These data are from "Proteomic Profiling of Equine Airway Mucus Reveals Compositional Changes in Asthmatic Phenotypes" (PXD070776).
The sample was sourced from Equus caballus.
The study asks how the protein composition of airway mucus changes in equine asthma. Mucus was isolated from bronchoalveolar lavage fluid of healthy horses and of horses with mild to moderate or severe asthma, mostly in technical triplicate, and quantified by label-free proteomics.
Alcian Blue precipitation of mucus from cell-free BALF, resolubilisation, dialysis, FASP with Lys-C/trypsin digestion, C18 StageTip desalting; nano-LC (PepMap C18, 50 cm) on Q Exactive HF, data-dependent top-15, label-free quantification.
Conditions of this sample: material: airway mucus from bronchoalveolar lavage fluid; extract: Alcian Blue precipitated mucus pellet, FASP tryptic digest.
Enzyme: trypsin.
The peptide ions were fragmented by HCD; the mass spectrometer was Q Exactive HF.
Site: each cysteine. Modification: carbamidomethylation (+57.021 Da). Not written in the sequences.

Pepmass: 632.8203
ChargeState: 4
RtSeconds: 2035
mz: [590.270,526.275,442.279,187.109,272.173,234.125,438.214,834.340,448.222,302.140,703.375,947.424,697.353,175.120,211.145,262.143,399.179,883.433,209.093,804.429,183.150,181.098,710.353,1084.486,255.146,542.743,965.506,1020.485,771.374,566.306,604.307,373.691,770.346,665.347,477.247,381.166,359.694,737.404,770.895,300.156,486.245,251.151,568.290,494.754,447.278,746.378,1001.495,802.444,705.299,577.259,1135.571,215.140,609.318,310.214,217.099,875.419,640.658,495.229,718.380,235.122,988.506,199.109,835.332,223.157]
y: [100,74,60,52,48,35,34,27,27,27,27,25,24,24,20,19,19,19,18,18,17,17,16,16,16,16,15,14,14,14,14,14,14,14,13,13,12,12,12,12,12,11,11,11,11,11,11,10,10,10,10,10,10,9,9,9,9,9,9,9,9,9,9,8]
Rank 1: NFHPLHELFPLVHIEDPGM(ox)NR, very strong
PTMs: oxidation on M19; Elemental formula: C115H170N32O31S; Precursor mass error: +3.6 ppm; Share of listed intensity explained: 54%; Backbone bonds with an ion: 13 of 20; Organism: Equus caballus; Residues the ladder does not order: F2-H3, P4-L5, P10-V12, P17-N20
What each peak is: 175.120 y1, 234.125 a2, 310.214 internal PLV, 373.691 b6++, 381.166 b3-H2O, 399.179 b3, 438.214 b7++, 477.247 internal PLHE, 486.245 b8-NH3++, 494.754 b8++, 526.275 y5-CH4SO, 542.743 y9++, 568.290 b9++, 590.270 y5, 604.307 y20++++, 609.318 b5, 640.658 y16+++, 665.347 y12-CH4SO++, 697.353 y12++, 705.299 y6, 718.380 a6, 737.404 internal PLHELF, 746.378 b6, 770.346 y7-CH4SO, 770.895 y13++, 834.340 y7, 875.419 b7, 883.433 y15-NH3++, 947.424 y8, 988.506 b8, 1020.485 y9-CH4SO, 1084.486 y9, 1135.571 b9